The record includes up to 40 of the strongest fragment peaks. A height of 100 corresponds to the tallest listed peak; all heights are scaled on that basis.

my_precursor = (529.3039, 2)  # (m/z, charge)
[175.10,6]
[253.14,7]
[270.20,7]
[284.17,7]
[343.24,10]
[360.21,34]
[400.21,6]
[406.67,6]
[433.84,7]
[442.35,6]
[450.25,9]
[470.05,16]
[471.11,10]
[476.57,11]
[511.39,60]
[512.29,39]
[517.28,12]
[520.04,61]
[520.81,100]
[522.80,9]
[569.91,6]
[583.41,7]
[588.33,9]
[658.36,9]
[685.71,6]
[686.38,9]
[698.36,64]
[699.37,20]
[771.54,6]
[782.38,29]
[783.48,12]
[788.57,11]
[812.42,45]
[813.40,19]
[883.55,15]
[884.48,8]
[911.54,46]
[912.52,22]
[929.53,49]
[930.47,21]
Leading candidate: none found

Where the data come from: The proteins had been digested by trypsin. Mass spectrometer used: LTQ Orbitrap Velos. Fragment m/z values are accurate only to about 0.5.